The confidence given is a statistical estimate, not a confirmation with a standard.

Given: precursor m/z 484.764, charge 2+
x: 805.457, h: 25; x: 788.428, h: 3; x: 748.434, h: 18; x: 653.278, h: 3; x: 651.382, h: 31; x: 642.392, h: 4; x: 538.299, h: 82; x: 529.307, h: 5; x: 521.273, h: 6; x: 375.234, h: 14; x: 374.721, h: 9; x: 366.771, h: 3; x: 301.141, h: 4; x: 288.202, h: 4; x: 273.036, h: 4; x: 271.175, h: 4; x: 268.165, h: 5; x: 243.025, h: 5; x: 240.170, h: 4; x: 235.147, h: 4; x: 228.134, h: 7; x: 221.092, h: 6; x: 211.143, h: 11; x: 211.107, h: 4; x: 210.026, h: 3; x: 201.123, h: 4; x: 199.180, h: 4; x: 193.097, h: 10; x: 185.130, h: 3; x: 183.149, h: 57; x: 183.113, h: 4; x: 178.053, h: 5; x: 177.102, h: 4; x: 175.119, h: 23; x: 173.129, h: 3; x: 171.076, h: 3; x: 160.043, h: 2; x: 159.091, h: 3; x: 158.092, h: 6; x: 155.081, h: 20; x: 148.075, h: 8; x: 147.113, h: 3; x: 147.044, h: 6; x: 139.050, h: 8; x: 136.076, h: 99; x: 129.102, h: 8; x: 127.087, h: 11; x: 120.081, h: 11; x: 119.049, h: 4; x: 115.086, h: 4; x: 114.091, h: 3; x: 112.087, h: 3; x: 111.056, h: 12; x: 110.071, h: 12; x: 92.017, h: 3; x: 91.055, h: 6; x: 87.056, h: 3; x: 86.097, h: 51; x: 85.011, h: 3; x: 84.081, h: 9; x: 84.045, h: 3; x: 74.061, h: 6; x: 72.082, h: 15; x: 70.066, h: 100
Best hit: YGPIYSLR
ID confidence: firm
Chemical formula: C46H69N11O12
Calculated mass: 967.5127 Da
Intensity explained: 75%
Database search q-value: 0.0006
Neutral mass: 967.513 Da
Order not shown by the fragments: none
Marked peaks:
ion	m/z
y1	175.119
y2	288.202
y3	375.234
y4	538.299
y5	651.382
y6	748.434
y6 2+	374.721
y7	805.457
b2	221.092
y1-NH3	158.092
y2-NH3	271.175
y4-NH3	521.273
y7-NH3	788.428
a2	193.097
GP-CO internal	127.087
GP internal	155.081
SL-CO internal	173.129
SL-H2O internal	183.113
PI-CO internal	183.149
SL internal	201.123
PI internal	211.143
GPI internal	268.165
imm(P)	70.066
imm(L/I)	86.097
imm(R-NH3)	112.087
imm(Y)	136.076

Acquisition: Derived from Mus musculus. Experimental condition: material: testis; genotype: wild type; extract: PDCD5 immunoprecipitate. For digestion, trypsin was used. Instrument of acquisition: Q Exactive Plus. Processing: isotope clusters collapsed and converted to charge 1; other peaks left as measured.